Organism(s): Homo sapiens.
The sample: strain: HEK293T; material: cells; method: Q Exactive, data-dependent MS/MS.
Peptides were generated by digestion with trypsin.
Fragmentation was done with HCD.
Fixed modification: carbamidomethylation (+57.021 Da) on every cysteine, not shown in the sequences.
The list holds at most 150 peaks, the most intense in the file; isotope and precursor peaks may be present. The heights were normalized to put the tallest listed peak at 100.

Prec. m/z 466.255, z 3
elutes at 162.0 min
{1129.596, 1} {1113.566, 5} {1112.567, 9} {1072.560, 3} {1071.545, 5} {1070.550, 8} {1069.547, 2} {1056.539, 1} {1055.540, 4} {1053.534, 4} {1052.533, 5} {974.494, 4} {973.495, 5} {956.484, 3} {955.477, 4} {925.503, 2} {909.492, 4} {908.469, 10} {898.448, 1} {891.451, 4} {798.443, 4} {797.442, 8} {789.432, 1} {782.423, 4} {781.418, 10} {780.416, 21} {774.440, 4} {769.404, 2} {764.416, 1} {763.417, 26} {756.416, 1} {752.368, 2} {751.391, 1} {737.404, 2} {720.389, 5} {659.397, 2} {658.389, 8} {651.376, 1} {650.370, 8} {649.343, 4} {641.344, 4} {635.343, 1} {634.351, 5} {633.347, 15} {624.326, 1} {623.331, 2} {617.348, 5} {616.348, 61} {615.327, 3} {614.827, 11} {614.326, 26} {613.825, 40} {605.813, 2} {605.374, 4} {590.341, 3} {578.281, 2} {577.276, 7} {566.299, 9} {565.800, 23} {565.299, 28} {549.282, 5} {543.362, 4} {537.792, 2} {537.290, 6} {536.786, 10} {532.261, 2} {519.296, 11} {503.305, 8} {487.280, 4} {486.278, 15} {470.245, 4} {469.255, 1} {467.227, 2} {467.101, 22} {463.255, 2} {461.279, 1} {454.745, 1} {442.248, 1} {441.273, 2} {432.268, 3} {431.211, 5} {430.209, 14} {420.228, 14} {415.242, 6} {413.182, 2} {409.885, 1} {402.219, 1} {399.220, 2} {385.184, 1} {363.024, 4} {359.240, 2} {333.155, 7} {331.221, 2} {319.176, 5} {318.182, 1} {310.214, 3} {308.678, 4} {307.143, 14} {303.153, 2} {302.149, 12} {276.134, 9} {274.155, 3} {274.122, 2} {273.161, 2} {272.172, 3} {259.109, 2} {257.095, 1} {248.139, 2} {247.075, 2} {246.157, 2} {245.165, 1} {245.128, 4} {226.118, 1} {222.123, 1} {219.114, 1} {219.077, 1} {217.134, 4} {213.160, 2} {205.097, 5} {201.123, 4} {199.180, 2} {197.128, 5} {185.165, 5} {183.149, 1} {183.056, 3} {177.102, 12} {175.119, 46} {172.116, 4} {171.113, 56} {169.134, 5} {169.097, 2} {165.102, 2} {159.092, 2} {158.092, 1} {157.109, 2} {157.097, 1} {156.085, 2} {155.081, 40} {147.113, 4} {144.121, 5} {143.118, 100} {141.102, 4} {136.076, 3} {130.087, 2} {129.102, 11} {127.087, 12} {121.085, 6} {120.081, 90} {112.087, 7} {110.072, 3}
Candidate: VAPGFQFFATRR 99%
Modified residues: none
Backbone bonds with an ion: 11 of 11
Source protein: Midasin (MDN1, Q9NU22)
Organism: Homo sapiens
Residues the ladder does not order: none
Marked peaks:
  112.087 R-17 immonium
  120.081 F immonium
  121.085 F immonium isotope
  127.087 internal PG-28
  141.102 internal AP-28
  143.118 a2
  144.121 a2 isotope
  155.081 internal PG
  156.085 internal PG isotope
  157.109 y1-18
  158.092 y1-17
  169.097 internal AP
  171.113 b2
  172.116 b2 isotope
  175.119 y1
  177.102 internal GF-28
  205.097 internal GF
  219.114 internal FA
  226.118 internal APG
  248.139 internal FQ-28
  276.134 internal FQ
  302.149 internal PGF
  303.153 internal PGF isotope
  331.221 y2
  333.155 internal GFQ
  399.220 y6^2
  415.242 y3-17
  430.209 internal PGFQ
  431.211 internal PGFQ isotope
  432.268 y3
  454.745 y7-17^2
  463.255 y7^2
  467.227 internal FFAT
  486.278 y4-17
  487.280 y4-17 isotope
  503.305 y4
  536.786 y8^2
  537.290 y8^2 isotope
  537.792 y8^2 2nd isotope
  565.299 y9^2
  565.800 y9^2 isotope
  566.299 y9^2 2nd isotope
  577.276 internal PGFQF
  578.281 internal PGFQF isotope
  613.825 y10^2
  614.326 y10^2 isotope
  614.827 y10^2 2nd isotope
  615.327 y10^2 3rd isotope
  633.347 y5-17
  634.351 y5-17 isotope
  649.343 y11^2
  650.370 y5
  651.376 y5 isotope
  780.416 y6-17
  781.418 y6-17 isotope
  782.423 y6-17 2nd isotope
  797.442 y6
  798.443 y6 isotope
  908.469 y7-17
  925.503 y7
  1055.540 y8-17
  1056.539 y8-17 isotope
  1112.567 y9-17
  1113.566 y9-17 isotope
  1129.596 y9